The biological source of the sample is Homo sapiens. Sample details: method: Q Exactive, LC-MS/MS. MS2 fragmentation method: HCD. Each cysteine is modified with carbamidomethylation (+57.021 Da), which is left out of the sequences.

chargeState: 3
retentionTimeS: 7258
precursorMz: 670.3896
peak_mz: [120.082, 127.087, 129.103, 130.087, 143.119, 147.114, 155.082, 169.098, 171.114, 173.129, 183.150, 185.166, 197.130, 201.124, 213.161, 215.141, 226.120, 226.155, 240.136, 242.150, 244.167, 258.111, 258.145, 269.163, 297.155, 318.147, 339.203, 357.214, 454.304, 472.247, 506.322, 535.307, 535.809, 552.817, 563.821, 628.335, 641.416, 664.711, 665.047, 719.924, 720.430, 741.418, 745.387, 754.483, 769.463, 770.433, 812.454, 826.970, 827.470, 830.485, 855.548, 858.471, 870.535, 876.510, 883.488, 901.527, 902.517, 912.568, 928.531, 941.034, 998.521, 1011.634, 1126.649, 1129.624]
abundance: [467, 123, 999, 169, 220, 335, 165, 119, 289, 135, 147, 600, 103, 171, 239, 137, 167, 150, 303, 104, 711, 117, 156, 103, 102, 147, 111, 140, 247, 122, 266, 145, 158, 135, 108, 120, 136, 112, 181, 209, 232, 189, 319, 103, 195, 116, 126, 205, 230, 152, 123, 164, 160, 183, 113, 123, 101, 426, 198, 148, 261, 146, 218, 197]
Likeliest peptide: KEVDVGLAADVGTLQRLPK
Reliability: 0.99
Alternatives: none close
Formula: C88H153N25O28 | Backbone bonds with an ion: 15 of 18 | Protein's organism: Homo sapiens | Observed mass: 2008.147 Da | Order not shown by the fragments: T13-L14, Q15-L17
Peak assignments: 129.103 y1-H2O, 130.087 y1-NH3, 143.119 int GL-CO, 147.114 y1, 171.114 int GL, 197.130 int TL-H2O, 215.141 int TL, 226.155 y2-H2O, 240.136 b2-H2O, 242.150 int LQ, 244.167 y2, 258.111 int AAD, 258.145 b2, 339.203 b3-H2O, 357.214 b3, 472.247 b4, 506.322 y9^2, 628.335 b6, 641.416 y5, 664.711 parent-NH3^3, 665.047 parent-NH3^3 M+1, 719.924 y14^2, 720.430 y14^2 M+1, 741.418 b7, 769.463 y15^2, 812.454 b8, 826.970 y16^2, 827.470 y16^2 M+1, 855.548 y7, 876.510 y17^2, 883.488 b9, 912.568 y8, 941.034 y18^2, 998.521 b10, 1011.634 y9, 1126.649 y10